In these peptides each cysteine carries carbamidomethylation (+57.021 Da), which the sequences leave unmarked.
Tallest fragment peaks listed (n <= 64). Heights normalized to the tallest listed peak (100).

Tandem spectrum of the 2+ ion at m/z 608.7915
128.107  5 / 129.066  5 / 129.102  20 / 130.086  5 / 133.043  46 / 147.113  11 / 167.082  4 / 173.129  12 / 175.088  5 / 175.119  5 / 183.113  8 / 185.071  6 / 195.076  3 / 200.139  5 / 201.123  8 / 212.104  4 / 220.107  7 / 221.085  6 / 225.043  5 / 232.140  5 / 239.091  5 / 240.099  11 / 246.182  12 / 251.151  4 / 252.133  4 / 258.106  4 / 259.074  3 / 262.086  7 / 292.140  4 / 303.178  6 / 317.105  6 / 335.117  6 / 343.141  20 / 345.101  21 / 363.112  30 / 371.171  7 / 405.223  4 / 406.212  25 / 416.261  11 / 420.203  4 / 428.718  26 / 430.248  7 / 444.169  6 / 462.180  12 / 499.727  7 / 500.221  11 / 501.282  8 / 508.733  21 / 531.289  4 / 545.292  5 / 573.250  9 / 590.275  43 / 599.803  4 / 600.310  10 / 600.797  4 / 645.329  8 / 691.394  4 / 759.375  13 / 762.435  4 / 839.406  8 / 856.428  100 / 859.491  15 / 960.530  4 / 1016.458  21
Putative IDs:
1. VTCPNNDLAGR: 99%
PTMs: only the fixed ones
Molecular formula: C48H81N17O18S
Precursor mass error: +1.5 ppm
Cleavages seen: 9 of 10
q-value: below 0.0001
From protein: Carboxylic ester hydrolase (si:ch211-71n6.4, A0A8C4HAL4)
Position in protein: 460-470
Species: Dicentrarchus labrax
Observed mass: 1215.568 Da
Residues whose order the peaks leave open: V1-T2
Explained peaks: 175.119 [y(1) +R], 232.140 [y(2) +G], 303.178 [y(3) +A], 416.261 [y(4) +L], 531.289 [y(5) +D], 645.329 [y(6) +N], 759.375 [y(7) +N], 856.428 [y(8) +P], 428.718 [y(8)(2+)], 1016.458 [y(9) +C], 508.733 [y(9)(2+)], 201.123 [b(2) +VT], 839.406 [y(8)-17], 420.203 [y(8)-17(2+)], 499.727 [y(9)-18(2+)], 500.221 [y(9)-17(2+)], 183.113 [b(2)-18], 343.141 [b(3)-18], 173.129 [a(2)], 129.066 [internal AG], 212.104 [internal PN], 262.086 [internal TC], 133.043 [imm(C(cam))]

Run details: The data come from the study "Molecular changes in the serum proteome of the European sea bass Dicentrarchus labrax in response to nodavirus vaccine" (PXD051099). The biological source of the sample is Dicentrarchus labrax. Sample conditions: material: blood serum. Enzyme used for proteolysis: trypsin. Measurements were performed with Orbitrap Exploris 480 as the instrument.